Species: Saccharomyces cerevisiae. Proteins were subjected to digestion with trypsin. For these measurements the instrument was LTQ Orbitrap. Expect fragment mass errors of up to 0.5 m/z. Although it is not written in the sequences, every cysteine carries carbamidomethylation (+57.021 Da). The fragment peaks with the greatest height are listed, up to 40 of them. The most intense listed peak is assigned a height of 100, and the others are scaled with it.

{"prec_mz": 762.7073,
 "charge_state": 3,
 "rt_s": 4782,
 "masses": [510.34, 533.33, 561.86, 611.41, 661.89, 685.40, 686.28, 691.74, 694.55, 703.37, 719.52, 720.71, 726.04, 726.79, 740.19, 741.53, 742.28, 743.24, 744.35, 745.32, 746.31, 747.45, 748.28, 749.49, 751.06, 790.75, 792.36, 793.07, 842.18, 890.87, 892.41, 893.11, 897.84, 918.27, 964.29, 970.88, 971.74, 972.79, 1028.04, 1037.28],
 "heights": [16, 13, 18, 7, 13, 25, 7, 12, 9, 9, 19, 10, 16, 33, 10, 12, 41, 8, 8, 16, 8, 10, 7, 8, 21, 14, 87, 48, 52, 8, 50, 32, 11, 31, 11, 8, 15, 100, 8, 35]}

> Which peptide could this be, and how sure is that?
{"GGVECTVTCTVGDLHAITPHR[Label:13C(6)]": 0.99}

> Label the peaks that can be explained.
| m/z | ion |
|---|---|
| 661.89 | y12²⁺ |
| 742.28 | y13²⁺ |
| 792.36 | y14²⁺ |
| 842.18 | y15²⁺ |
| 892.41 | y16²⁺ |
| 972.79 | y17²⁺ |
| 1037.28 | y18²⁺ |
| 691.74 | y18³⁺ |
| 703.37 | b7 |
| 964.29 | b9 |
| 1028.04 | y18-H2O²⁺ |
| 533.33 | b10²⁺ or y9²⁺ |
| 561.86 | y10²⁺ or y15³⁺ |

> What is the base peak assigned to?
m/z 972.79 represents y17²⁺, namely the last 17 residues (CTVTCTVGDLHAITPHR), charge 2+.

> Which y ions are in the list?
y12, y13, y14, y15, y16, y17 and y18.